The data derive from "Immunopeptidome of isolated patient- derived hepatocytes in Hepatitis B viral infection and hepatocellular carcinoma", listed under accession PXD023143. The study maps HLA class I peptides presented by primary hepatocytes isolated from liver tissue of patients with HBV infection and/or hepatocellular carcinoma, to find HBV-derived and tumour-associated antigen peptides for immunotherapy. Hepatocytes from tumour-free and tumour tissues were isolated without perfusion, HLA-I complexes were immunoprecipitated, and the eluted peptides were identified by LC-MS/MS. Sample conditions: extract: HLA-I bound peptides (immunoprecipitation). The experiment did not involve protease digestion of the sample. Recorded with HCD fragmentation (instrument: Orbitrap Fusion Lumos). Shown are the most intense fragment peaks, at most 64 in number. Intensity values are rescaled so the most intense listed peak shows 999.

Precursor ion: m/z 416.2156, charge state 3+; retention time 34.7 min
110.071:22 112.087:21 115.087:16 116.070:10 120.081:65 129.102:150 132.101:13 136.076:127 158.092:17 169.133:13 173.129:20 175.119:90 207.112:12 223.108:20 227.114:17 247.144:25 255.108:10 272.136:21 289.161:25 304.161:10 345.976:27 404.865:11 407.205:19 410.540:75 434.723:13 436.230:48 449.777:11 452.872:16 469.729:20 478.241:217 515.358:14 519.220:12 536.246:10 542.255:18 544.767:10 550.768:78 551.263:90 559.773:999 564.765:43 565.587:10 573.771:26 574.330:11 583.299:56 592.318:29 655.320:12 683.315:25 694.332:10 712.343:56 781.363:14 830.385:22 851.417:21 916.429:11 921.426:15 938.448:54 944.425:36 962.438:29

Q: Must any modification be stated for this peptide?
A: None to report.

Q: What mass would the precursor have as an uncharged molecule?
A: It is 1245.625 Da, since (m/z − 1.00728) × 3 gives that value.

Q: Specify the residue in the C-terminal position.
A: Arginine (R).

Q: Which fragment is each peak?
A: 112.09 [imm. R-17], 120.08 [imm. F], 136.08 [imm. Y], 158.09 [y1-17], 175.12 [y1], 272.14 [y2-17], 289.16 [y2], 407.21 [internal YSR], 410.54 [precursor-17^3+], 434.72 [y6^2+], 436.23 [y3], 469.73 [y7-17^2+], 478.24 [y7^2+], 536.25 [internal YSRE], 550.77 [y8-18^2+], 551.26 [y8-17^2+], 559.77 [y8^2+], 583.30 [y4], 694.33 [y5-18], 712.34 [y5], 851.42 [y6-17], 938.45 [y7-17]

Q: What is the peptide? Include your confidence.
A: KYSREFFNR
ID confidence: 0.99
Alternative assignments: -

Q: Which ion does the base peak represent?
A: The peak at m/z 559.773 is assigned to y8^2+, which represents the last 8 residues (YSREFFNR), charge 2+.

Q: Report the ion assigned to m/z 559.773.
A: Ion: y8^2+. m/z: 559.773. Corresponds to the last 8 residues (YSREFFNR), charge 2+.